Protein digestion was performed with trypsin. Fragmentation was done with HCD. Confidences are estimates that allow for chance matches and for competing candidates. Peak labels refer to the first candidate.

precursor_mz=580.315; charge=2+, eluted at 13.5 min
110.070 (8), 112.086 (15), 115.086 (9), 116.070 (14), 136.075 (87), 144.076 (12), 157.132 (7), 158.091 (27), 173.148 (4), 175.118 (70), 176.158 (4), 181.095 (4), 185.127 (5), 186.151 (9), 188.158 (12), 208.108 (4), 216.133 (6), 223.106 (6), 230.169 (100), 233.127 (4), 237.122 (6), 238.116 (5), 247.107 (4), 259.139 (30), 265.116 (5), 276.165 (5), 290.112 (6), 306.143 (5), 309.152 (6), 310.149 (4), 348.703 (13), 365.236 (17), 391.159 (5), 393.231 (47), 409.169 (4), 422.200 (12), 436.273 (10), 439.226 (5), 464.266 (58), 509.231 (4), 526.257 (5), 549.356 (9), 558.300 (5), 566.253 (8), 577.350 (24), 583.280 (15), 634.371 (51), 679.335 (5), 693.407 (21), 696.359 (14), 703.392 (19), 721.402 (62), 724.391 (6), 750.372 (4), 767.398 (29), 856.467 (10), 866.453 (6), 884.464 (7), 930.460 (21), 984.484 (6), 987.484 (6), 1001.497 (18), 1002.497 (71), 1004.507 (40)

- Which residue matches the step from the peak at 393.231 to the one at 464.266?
  The step is 71.035; alanine (A) has residue mass 71.037 and matches it.

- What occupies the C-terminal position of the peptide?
  That is arginine (R).

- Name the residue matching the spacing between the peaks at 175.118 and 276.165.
  The interval measures 101.047 and matches threonine (T), residue mass 101.048.

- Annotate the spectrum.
  175.118  y1 +R
276.165  y2 +T
439.226  y3 +Y
526.257  y4 +S
583.280  y5 +G
696.359  y6 +I
767.398  y7 +A
393.231  b1 +[TMT6plex]-Y
464.266  b2 +A
577.350  b3 +I
634.371  b4 +G
721.402  b5 +S
884.464  b6 +Y
158.091  y1-NH3
259.139  y2-NH3
422.200  y3-NH3
509.231  y4-NH3
566.253  y5-NH3
679.335  y6-NH3
750.372  y7-NH3
703.392  b5-H2O
866.453  b6-H2O
365.236  a1
436.273  a2
549.356  a3
693.407  a5
856.467  a6
157.132  AI-CO internal
185.127  AI internal
237.122  YT-CO internal
247.107  YT-H2O internal
265.116  YT internal
409.169  GSYT internal
112.086  immonium R-NH3
136.075  immonium Y
230.169  tag ion

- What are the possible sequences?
  1. [TMT6plex]-YAIGSYTR [firm, 99%]

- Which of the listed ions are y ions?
  y1, y2, y3, y4, y5, y6 and y7.

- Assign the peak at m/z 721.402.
  The peak at m/z 721.402 comes from b5, that is, the first 5 residues (YAIGS), charge 1+.

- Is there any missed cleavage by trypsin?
  No missed sites.